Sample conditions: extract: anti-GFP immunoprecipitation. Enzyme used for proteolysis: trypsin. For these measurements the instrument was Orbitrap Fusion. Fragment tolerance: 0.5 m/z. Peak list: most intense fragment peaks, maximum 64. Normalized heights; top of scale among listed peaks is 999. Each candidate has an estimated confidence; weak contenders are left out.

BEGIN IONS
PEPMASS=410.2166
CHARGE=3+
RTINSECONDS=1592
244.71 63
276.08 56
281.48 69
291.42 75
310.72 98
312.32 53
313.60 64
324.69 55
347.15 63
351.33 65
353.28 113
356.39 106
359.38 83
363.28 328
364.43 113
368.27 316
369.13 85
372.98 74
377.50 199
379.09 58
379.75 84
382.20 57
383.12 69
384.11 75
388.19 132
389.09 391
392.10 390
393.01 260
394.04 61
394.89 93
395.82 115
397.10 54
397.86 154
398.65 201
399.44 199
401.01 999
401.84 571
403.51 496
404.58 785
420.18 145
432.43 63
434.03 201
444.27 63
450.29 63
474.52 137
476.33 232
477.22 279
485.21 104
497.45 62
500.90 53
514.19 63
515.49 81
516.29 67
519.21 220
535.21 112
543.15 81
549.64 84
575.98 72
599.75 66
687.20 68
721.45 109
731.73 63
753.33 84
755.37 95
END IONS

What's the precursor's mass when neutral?
Evaluating 3 × (m/z − 1.00728) gives 1227.628 Da.

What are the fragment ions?
y2 276.08, y5^2 312.32, y3 363.28, y3 13C 364.43, b7-H2O^2 368.27, b7^2 377.50, prec-H2O^3 404.58, b8^2 434.03, y4 476.33, b9^2 477.22, b7 753.33

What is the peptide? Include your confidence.
1) KSGVFSM(ox)ISTR | 0.85

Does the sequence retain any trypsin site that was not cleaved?
1, namely after K1.

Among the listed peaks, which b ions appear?
b7, b8 and b9.

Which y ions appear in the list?
y2, y3, y4 and y5.

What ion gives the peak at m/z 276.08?
m/z 276.08 = y2; the last 2 residues (TR), charge 1+.